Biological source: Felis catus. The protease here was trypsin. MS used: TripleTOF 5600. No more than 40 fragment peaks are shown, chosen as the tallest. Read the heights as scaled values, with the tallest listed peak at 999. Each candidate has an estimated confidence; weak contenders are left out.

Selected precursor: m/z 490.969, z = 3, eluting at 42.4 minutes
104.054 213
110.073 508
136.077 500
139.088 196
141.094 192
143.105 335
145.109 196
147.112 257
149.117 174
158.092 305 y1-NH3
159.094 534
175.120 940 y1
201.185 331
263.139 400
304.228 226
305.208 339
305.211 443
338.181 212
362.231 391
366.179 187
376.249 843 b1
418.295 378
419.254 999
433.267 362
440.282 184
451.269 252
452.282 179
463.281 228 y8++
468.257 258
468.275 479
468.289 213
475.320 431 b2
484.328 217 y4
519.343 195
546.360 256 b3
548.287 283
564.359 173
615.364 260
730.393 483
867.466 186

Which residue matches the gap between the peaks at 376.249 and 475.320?
The separation is 99.071, consistent with valine (V) at residue mass 99.068.

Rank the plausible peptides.
[iTRAQ8plex]-AVAQALEVIPR
Est. probability: 99%

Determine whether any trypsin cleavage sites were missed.
None.

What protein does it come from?
T-complex protein 1 subunit gamma (CCT3, A0ABI7XF76), residues 439 to 449.

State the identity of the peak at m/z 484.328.
The identity of the m/z 484.328 peak is y4: the last 4 residues (VIPR), charge 1+.

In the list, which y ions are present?
y1, y4 and y8.